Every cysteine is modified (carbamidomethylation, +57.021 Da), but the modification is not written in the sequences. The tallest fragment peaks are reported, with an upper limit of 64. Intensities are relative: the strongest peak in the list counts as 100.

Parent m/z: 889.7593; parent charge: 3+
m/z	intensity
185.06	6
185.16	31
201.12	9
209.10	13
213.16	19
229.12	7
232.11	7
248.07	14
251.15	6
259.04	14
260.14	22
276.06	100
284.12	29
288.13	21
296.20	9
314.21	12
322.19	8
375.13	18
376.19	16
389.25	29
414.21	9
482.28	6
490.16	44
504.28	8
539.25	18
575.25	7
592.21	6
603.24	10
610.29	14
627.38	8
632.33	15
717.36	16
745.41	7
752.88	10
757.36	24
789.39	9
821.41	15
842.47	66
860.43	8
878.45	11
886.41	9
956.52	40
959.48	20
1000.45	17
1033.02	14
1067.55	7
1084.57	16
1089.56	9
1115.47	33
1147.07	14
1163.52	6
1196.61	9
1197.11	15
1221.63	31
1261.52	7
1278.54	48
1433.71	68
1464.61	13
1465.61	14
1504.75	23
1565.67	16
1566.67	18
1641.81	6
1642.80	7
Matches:
- DCVDLFYLHAPDHQNPIQDTLR [99%]
PTMs: only the fixed ones | Share of listed intensity explained: 60% | Protein: Aldo-keto reductase family 7, member A3 (aflatoxin aldehyde reductase) (akr7a3, A0A8P4GHN6)
Fragment assignments: 201.12 [int. DL-CO] | 209.10 [int. HA] | 229.12 [int. DL] | 248.07 [a2] | 251.15 [int. LH] | 276.06 [b2] | 284.12 [int. APD] | 322.19 [int. LHA] | 375.13 [b3] | 389.25 [y3] | 414.21 [int. YLH] | 490.16 [b4] | 504.28 [y4] | 575.25 [a5] | 603.24 [b5] | 717.36 [y12++] | 752.88 [y13++] | 821.41 [y14++] | 842.47 [y7] | 956.52 [y8] | 959.48 [y16++] | 1033.02 [y17++] | 1067.55 [y9-NH3] | 1084.57 [y9] | 1089.56 [y18++] | 1147.07 [y19++] | 1163.52 [b9] | 1196.61 [y20++] | 1197.11 [y20++ 13C] | 1221.63 [y10] | 1433.71 [y12] | 1504.75 [y13] | 1641.81 [y14] | 1642.80 [y14 13C]

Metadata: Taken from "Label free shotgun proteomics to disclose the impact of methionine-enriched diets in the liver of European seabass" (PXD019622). The sample under study is from Dicentrarchus labrax. Sample details: material: liver; time: 85 days of feeding. Protease: trypsin. Spectrometer: Q Exactive.